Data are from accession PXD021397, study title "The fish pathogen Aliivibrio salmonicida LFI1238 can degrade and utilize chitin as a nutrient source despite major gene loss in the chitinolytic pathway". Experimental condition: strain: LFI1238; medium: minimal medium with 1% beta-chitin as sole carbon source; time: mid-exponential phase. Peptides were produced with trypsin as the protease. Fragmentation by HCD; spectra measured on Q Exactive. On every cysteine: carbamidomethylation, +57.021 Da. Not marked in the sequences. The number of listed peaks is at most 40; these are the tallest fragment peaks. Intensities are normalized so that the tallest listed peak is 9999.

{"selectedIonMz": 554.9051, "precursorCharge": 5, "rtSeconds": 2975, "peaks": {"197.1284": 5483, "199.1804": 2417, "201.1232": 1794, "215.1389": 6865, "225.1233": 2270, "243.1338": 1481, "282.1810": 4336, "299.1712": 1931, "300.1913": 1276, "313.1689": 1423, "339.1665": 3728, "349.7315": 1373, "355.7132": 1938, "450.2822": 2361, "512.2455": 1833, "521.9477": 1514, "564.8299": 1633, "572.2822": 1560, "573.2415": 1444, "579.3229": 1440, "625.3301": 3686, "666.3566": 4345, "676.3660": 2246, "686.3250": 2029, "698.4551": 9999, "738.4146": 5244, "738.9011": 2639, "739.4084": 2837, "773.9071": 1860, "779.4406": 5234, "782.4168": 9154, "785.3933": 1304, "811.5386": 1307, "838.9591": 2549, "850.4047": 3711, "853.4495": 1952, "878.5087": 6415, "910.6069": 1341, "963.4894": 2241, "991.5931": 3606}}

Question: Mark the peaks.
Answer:
450.2822: y3 +FKR
579.3229: y4 +E
666.3566: y5 +S
779.4406: y6 +L
878.5087: y7 +V
991.5931: y8 +L
564.8299: y9++ +H
738.9011: y12++ +SFN
782.4168: y13++ +S
521.9477: y13+++
838.9591: y14++ +I
243.1338: b2 +EL
773.9071: y13-NH3++
225.1233: b2-H2O
339.1665: b3-H2O
850.4047: b7-H2O
963.4894: b8-H2O
215.1389: a2
201.1232: int(IS)
282.1810: int(VLS-H2O)
300.1913: int(VLS)
512.2455: int(PERE)
625.3301: int(PEREL)
738.4146: int(PERELI)
739.4084: y12++ isotope

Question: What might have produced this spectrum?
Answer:
  ELNPERELIISSFNHLVLSEFKR (confidence 99%)

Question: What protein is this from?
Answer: Glycerophosphoryl diester phosphodiesterase (VSAL_II0337, B6EQW1), residues 133 to 155.

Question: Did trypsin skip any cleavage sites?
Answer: Total missed: 2 (after R6 and K22).

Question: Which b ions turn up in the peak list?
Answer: b2.

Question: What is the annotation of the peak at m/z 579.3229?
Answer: The peak at m/z 579.3229 is y4: the last 4 residues (EFKR), charge 1+.